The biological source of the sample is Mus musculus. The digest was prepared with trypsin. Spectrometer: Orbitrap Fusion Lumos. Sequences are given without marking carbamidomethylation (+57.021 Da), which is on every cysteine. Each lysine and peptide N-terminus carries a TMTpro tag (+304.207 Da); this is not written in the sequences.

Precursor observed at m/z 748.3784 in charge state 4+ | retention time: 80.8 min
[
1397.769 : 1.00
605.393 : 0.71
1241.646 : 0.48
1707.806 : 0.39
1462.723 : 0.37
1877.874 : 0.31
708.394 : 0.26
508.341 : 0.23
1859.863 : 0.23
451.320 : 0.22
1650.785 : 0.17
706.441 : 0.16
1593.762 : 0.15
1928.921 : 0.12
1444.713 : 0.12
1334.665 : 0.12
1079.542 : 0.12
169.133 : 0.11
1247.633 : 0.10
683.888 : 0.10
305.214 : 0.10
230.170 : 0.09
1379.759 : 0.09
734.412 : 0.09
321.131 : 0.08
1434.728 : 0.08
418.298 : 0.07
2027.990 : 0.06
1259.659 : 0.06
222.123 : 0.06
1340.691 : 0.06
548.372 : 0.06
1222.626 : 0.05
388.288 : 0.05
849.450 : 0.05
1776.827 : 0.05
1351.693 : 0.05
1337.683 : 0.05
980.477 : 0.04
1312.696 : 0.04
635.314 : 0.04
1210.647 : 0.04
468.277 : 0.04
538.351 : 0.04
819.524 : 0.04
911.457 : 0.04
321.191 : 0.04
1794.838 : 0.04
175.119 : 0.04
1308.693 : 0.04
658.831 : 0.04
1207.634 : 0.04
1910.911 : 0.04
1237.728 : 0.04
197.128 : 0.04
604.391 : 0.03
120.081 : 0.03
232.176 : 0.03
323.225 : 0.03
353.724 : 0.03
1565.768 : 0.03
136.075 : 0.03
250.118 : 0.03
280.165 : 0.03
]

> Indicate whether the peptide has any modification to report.
Yes. Present: phosphorylation on T15.

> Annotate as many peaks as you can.
y1 (451.32), y2 (508.34), y3 (605.39), y4 (706.44), y4(2+) (353.72), y5 (819.52), b4 (849.45), b6 (1079.54), b8 (1247.63), b9 (1334.67), b10 (1462.72), b11 (1593.76), b12 (1650.79), b13 (1707.81), b14 (1794.84), b9-18(2+) (658.83), b10-18 (1444.71), b14-18 (1776.83), b15-98 (1877.87), a10 (1434.73), a11 (1565.77), internal PV-28 (169.13), internal PV (197.13), cleaved tag (305.21)

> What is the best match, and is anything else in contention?
SRWDETPASQMGGST[Phospho]PVLTPGK
Match confidence: probable
Runners-up: SRWDETPASQMGGS[Phospho]TPVLTPGK (unlikely)

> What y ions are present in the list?
y1, y2, y3, y4 and y5.